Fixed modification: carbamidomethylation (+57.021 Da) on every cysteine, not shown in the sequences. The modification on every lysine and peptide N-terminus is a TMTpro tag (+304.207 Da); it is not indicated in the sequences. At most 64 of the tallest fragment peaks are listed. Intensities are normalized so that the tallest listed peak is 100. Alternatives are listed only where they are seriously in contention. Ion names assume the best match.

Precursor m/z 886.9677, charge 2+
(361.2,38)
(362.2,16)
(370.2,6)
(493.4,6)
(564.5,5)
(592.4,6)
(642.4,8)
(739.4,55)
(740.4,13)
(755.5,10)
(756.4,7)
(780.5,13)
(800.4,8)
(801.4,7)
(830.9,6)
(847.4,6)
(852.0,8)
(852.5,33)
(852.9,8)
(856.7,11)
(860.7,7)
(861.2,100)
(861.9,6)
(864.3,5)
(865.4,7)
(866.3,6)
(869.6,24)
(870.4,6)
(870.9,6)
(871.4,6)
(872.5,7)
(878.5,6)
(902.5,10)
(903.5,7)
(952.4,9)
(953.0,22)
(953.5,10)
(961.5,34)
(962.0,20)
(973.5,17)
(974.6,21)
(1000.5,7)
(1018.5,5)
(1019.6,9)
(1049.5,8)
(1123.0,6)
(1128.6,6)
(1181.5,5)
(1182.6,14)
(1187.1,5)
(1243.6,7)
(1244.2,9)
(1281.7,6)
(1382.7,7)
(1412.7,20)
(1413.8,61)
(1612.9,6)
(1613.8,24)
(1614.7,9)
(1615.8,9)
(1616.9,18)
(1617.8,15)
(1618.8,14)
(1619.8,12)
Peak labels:
* 361.2 = y2
* 493.4 = b2
* 564.5 = a3
* 592.4 = b3
* 755.5 = b4
* 800.4 = y6
* 871.4 = y7
* 902.5 = b5
* 903.5 = b5 13C
* 973.5 = b6
* 1000.5 = y8-H2O
* 1018.5 = y8
* 1181.5 = y9
* 1412.7 = b10
Top hit: STVYFAPNIDWR [fairly high, 90%]
PTMs: only the fixed ones
Error: -0.5 ppm
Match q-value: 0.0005
Protein match: Glucokinase (KY5_2111c, A0A291Q5Y2)
Position in protein: 73-84
Organism: Streptomyces formicae

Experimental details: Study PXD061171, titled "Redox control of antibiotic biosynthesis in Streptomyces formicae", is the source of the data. The sample was obtained from Streptomyces formicae. Recorded for this sample: material: whole-cell biomass; medium: SFM agar; time: 5 days growth. Proteins were subjected to digestion with trypsin. Spectra were acquired by CID fragmentation; the instrument was Orbitrap Eclipse. The fragment scans are low resolution (about ±0.5 m/z).